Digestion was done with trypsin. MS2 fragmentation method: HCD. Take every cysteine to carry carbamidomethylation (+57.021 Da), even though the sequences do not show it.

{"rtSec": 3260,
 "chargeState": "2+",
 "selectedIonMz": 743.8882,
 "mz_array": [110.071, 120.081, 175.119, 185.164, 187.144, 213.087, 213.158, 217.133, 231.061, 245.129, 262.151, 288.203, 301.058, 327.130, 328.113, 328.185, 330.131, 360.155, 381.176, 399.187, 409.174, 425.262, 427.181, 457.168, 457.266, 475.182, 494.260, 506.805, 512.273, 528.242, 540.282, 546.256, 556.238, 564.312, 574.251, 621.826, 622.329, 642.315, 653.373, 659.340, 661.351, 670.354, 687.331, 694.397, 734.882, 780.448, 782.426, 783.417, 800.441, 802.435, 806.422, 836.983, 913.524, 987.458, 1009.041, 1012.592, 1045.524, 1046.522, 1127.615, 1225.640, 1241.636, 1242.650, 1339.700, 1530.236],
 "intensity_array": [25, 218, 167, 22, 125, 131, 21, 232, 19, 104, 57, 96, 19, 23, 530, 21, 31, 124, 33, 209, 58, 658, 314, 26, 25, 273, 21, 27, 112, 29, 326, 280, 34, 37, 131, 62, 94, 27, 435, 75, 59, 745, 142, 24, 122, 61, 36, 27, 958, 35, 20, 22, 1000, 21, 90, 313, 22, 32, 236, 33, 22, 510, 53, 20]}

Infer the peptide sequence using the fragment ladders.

The neutral mass of the precursor (m/z 743.8882, 2+) is 1485.762 Da.

We read the y series from the C-terminus, starting from water plus a proton (19.018):
y1 175.119: +156.101 = R
y2 288.203: +113.084 = L/I
y3 425.262: +137.059 = H
y5 653.373: +228.111 = a gap (could be D + L/I, or E + V, or M + P, in either order)
y6 800.441: +147.068 = F
y7 913.524: +113.083 = L/I
y8 1012.592: +99.068 = V
y9 1127.615: +115.023 = D
y10 1242.650: +115.035 = perhaps D
y11 1339.700: +97.050 = P
Spacing between the final y ion and MH+: 147.07 = F

The b series goes from the N-terminus, and its starting value is a proton (1.007):
b2 245.129: +244.122 = a gap (could be F + P, or L/I + M, in either order)
b3 360.155: +115.026 = perhaps D
b4 475.182: +115.027 = D
b5 574.251: +99.069 = V
b6 687.331: +113.080 = L/I

Putting the steps together: FP<115.026>DVLF<228.111>HLR. This is not a full sequence. L is written for L/I.

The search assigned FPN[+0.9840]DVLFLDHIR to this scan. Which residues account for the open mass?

Gap 115.026 -> N[+0.9840] (115.027)
Gap 228.111 -> LD (228.111)
Whole peptide: calculated 1485.762 Da, measured 1485.762.

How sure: confident, 99%
Ion assignments: H immonium (110.071); F immonium (120.081); y1 (175.119); internal VL-28 (185.164); internal PN[+0.9840] (213.087); internal VL (213.158); a2 (217.133); internal N[+0.9840]D (231.061); b2 (245.129); y2 (288.203); internal PN[+0.9840]D (328.113); internal DVL (328.185); internal N[+0.9840]DV (330.131); b3 (360.155); y3 (425.262); internal PN[+0.9840]DV (427.181); b4-18 (457.168); y7^2 (457.266); b4 (475.182); y8^2 (506.805); a5 (546.256); b5-18 (556.238); y9^2 (564.312); b5 (574.251); y10^2 (621.826); y10^2 isotope (622.329); y5 (653.373); a6 (659.340); y11-18^2 (661.351); y11^2 (670.354); b6 (687.331); precursor-18^2 (734.882); y6-18 (782.426); y6-17 (783.417); y6 (800.441); y7 (913.524); y8 (1012.592); y9 (1127.615); y10 (1242.650); y11 (1339.700)